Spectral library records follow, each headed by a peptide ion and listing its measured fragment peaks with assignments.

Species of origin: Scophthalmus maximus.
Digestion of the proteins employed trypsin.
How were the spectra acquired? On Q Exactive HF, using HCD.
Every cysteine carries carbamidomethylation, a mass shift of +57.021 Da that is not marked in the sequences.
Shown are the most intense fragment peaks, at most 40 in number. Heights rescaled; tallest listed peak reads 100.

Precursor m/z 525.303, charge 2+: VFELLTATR
110.071 2
120.081 53 immonium F
129.102 3
130.086 2
136.076 26
147.113 4
171.149 2
175.119 7 y1
199.181 4 int LL-CO
215.139 4 int LT
219.149 71 a2
227.176 3 int LL
243.135 3 int EL
247.111 2
247.144 42 b2
249.124 6 int FE-CO
249.160 15
259.141 2 y2-NH3
276.167 4 y2
277.119 13 int FE
277.156 3
347.205 8 y3
348.198 2
376.186 21 b3
390.201 6 int FEL
392.185 2
448.251 38 y4
489.271 4 b4
527.288 2
544.342 2
561.336 45 y5
657.428 3
674.419 53 y6
772.457 16
785.451 9 y7-H2O
803.462 100 y7
823.449 3
850.460 3
885.542 5
950.531 22 y8
Probability correct: 0.99

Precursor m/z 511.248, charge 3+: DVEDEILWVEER
117.310 8
159.092 28 immonium W
175.119 17 y1
177.102 42
187.109 29 a2
225.976 12
245.077 15
290.186 77
291.137 9
304.161 12 y2
318.181 17
346.180 10
374.119 9 int EDE
433.205 17 y3
459.270 12
532.274 35 y4
572.349 21
588.211 17 b5
701.306 9 b6
703.390 100
718.349 44 y5
816.480 20
831.436 14 y6
Probability correct: 0.98

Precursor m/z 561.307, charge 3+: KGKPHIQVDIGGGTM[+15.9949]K
110.071 16 immonium H
129.102 100 y1-H2O
130.086 14 y1-NH3
136.076 12
147.113 22 y1
175.119 19
235.119 12 int PH
251.102 27
308.699 14
317.214 12
386.727 21 b7-NH3^2+
395.244 15 b7^2+
444.775 13 b8^2+
493.778 18 b9-NH3^2+
502.282 45 b9^2+
534.302 31
534.632 35
539.973 43 parent-CH4SO^3+
544.274 11
548.335 14 b5
552.778 25
555.632 39 parent-NH3^3+
555.968 50 parent-NH3^3+ iso1
558.828 11 b10^2+
566.260 43 y6
589.308 16
661.413 14 b6
679.342 18 y7
684.855 19 y13^2+
685.342 15
702.367 21
730.372 20 y8-CH4SO
745.412 20 y15-CH4SO^2+
777.410 22 y15^2+
794.369 31 y8
829.444 16 y9-CH4SO
838.365 13
863.410 15
893.441 20 y9
1021.507 11 y10
Probability correct: 0.99

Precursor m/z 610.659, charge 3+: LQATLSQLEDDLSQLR
110.071 11
120.081 60
129.102 23
136.076 26
147.113 11
157.134 52
175.119 32 y1
185.129 45
187.146 16
199.181 11
201.124 12
215.139 15
242.151 18 b2
288.203 14 y2
475.287 10
503.293 46 y4
527.323 12 b5
603.325 12
604.328 20
605.331 23
616.378 25 y5
717.411 22
718.417 27
724.403 13 b7-H2O
731.407 25 y6
742.408 16 b7
831.506 14
832.507 16
846.433 69 y7
884.455 13
946.520 13
947.531 18
957.469 13 y8-H2O
975.473 48 y8
1004.559 16
1033.558 42
1034.559 100
1088.562 21 y9
1104.597 11
1105.594 40
Probability correct: 0.99